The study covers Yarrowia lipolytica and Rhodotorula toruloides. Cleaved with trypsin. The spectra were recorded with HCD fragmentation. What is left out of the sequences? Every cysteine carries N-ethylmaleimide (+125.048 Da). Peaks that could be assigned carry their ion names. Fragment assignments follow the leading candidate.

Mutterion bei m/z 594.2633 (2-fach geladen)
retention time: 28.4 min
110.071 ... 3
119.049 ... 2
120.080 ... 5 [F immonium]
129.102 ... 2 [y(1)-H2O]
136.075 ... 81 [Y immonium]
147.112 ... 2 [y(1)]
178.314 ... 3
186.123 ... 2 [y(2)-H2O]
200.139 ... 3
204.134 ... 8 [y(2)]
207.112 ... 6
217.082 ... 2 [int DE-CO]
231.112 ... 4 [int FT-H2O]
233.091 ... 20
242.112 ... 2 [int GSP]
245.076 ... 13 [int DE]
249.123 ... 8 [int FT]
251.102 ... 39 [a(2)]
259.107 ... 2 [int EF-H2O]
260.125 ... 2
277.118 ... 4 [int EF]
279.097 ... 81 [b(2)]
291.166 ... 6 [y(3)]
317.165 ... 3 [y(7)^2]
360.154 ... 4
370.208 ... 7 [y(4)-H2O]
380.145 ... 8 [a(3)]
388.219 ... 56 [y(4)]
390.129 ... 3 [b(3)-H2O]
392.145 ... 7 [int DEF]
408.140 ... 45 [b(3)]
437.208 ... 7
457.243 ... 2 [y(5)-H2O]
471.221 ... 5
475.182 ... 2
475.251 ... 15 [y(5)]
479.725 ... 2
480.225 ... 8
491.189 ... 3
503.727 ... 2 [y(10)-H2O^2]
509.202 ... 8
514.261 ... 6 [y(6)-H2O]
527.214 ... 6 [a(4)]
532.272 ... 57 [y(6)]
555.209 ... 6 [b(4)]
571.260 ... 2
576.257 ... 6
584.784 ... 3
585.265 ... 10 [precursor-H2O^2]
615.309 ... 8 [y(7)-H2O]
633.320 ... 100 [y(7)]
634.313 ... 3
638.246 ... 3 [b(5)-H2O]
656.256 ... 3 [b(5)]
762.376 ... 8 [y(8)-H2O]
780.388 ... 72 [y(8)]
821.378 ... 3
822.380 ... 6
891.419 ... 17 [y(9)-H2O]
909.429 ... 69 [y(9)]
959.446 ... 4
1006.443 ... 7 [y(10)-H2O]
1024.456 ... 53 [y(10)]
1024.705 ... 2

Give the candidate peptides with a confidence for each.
{"YDEFTGSPSGK": "secure"}

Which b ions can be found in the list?
b2, b3, b4 and b5.

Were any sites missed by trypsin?
Zero.

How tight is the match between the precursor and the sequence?
Calc. m/z 594.2644, error -1.8 ppm.

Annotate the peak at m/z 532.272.
Identity of m/z 532.272: y(6) - the last 6 residues (GSPSGK), charge 1+.